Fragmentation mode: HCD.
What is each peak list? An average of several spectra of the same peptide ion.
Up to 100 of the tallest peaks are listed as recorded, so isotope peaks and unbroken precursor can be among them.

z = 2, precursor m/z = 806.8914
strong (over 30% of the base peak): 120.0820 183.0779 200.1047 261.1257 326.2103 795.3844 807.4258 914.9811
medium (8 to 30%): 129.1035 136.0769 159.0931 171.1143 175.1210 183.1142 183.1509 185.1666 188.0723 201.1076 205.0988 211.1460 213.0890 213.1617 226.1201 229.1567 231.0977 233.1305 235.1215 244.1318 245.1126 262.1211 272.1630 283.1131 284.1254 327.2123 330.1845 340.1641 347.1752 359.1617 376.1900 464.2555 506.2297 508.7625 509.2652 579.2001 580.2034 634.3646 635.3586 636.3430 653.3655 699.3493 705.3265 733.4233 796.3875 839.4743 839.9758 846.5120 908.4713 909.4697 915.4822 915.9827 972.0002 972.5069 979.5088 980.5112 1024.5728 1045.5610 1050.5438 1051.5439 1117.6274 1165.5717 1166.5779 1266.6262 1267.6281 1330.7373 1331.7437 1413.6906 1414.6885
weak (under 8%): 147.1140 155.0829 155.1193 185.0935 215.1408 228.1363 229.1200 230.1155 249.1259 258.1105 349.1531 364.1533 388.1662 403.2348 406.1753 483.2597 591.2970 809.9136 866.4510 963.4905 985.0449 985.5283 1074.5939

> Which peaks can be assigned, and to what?
205.0988 y1
262.1211 y2
349.1531 y3
406.1753 y4
795.3844 y7
908.4713 y8
979.5088 y9
1050.5438 y10
1165.5717 y11
1266.6262 y12
1413.6906 y13
200.1047 b2
347.1752 b3
705.3265 b7
388.1662 y4-18
183.0779 b2-17
258.1105 int(DAA)
359.1617 int(TDAA)
364.1533 int(FTD)
120.0820 imm F
159.0931 imm W
201.1076 b2+i
796.3875 y7+i
909.4697 y8+i
980.5112 y9+i
1051.5439 y10+i
1166.5779 y11+i
1267.6281 y12+i
1414.6885 y13+i

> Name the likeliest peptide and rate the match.
AQFTDAAIKNFGSGW
Confidence in the match: firm

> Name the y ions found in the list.
y1, y2, y3, y4, y7, y8, y9, y10, y11, y12 and y13.

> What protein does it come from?
Superoxide dismutase [Fe] (sodB, P0AGD3), residues 109 to 123.

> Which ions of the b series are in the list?
b2, b3 and b7.

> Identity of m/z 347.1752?
The m/z 347.1752 peak is b3, meaning the first 3 residues (AQF), charge 1+.